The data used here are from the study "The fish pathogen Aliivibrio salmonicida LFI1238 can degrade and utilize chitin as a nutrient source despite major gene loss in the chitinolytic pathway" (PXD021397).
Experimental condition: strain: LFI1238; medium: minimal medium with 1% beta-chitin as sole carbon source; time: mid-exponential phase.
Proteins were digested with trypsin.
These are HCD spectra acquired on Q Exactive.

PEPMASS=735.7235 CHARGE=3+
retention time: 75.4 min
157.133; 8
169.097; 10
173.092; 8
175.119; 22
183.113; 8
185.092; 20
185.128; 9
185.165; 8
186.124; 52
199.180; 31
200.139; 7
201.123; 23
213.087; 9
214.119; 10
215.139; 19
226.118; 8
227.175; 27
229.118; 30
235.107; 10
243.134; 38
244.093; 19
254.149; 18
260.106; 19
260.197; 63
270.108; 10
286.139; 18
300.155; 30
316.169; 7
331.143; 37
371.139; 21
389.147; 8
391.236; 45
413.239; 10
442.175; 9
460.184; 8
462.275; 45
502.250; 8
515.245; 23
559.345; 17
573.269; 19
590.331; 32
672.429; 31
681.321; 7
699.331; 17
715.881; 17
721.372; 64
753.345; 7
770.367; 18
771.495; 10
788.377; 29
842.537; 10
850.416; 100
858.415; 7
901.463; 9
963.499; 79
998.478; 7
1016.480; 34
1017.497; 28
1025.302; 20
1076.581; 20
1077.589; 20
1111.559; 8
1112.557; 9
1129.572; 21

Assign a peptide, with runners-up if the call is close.
ASLNETTAIDLLLEMQAMIK (confidence 99%)

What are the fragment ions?
157.133: internal AI-28, 173.092: internal TA, 183.113: internal SL-18, 185.128: internal AI, 199.180: internal LL-28, 201.123: internal SL, 215.139: internal LE-28, 227.175: internal LL, 229.118: internal ID, 243.134: internal LE, 244.093: internal NE, 254.149: b3-18, 260.106: internal MQ, 260.197: y2, 300.155: internal AID, 316.169: internal AMI, 331.143: internal MQA, 371.139: internal EMQ-18, 389.147: internal EMQ, 391.236: y3, 413.239: internal AIDL, 460.184: internal EMQA, 462.275: y4, 515.245: b5, 590.331: y5, 699.331: b7-18, 721.372: y6, 770.367: b8-18, 788.377: b8, 850.416: y7, 901.463: b9, 963.499: y8, 998.478: b10-18, 1016.480: b10, 1076.581: y9, 1077.589: y9 iso1, 1111.559: b11-18, 1112.557: b11-18 iso1, 1129.572: b11

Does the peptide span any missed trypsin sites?
Missed sites: 0.